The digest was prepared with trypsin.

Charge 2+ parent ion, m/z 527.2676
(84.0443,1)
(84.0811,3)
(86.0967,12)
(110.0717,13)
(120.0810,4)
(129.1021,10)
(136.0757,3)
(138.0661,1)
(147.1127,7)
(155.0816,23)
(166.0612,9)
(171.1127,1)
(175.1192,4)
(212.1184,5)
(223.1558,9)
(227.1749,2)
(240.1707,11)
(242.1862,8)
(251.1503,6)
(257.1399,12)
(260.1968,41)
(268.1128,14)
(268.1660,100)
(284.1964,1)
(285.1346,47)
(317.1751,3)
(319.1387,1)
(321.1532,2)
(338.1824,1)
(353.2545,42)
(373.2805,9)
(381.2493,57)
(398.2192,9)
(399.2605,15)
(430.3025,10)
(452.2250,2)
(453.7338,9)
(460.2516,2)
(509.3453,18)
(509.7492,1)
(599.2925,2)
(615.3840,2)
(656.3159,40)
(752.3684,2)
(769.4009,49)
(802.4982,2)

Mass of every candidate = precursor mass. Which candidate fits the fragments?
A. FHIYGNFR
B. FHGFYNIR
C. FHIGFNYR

The peptide is FHIGFNYR (C).

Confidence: near certain, 99%
Peak annotations:
y1: 175.1192
y2: 338.1824
y3: 452.2250
y4: 599.2925
y5: 656.3159
y6: 769.4009
y7(2+): 453.7338
b2: 285.1346
b3: 398.2192
y2-NH3: 321.1532
y6-NH3: 752.3684
a2: 257.1399
internal-GFN: 319.1387
immonium L/I: 86.0967
immonium H: 110.0717
immonium F: 120.0810
immonium Y: 136.0757